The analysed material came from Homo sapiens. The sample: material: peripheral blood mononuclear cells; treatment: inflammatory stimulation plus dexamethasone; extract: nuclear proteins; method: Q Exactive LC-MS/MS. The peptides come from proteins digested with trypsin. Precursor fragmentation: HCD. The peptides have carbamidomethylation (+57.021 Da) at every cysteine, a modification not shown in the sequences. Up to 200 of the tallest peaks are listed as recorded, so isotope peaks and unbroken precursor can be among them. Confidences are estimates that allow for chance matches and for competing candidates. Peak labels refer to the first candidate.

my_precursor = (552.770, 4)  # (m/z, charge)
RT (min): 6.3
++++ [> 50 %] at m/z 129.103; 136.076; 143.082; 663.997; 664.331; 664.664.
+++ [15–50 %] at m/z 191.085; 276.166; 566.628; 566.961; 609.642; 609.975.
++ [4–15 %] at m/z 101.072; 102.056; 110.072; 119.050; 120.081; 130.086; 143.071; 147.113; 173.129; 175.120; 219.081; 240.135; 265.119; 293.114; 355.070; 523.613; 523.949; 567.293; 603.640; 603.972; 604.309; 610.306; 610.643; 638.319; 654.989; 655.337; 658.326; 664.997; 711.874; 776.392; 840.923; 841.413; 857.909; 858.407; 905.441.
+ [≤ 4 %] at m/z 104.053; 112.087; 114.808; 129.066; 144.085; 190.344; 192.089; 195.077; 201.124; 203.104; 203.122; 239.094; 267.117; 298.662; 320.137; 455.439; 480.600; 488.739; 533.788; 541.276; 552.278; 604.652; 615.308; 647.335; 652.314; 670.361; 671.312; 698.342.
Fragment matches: 175.120 -> y1; 276.166 -> y2; 670.361 -> y5; 480.600 -> y11^3+; 523.613 -> y12^3+; 566.628 -> y13^3+; 609.642 -> y14^3+; 663.997 -> y15^3+; 219.081 -> b2; 655.337 -> y10-NH3^2+; 840.923 -> y13-NH3^2+; 905.441 -> y14-NH3^2+; 191.085 -> a2; 265.119 -> YE-CO internal; 293.114 -> YE internal; 102.056 -> imm(E); 104.053 -> imm(M); 110.072 -> imm(H); 112.087 -> imm(R-NH3); 136.076 -> imm(Y); 192.089 -> a2 M+1; 523.949 -> y12^3+ M+1; 566.961 -> y13^3+ M+1; 567.293 -> y13^3+ M+2; 609.975 -> y14^3+ M+1; 610.306 -> y14^3+ M+2; 610.643 -> y14^3+ M+3; 664.331 -> y15^3+ M+1; 664.664 -> y15^3+ M+2; 664.997 -> y15^3+ M+3
Call: SMYEEEINETRRKHETR (95%)
Mods: none; Calculated mass: 2207.0389 Da; Matched intensity: 64%; Cleavages seen: 8 of 16; Measured neutral mass: 2207.051 Da; Order not fixed by the main ion series: S1-M2, I7-R12, K13-E15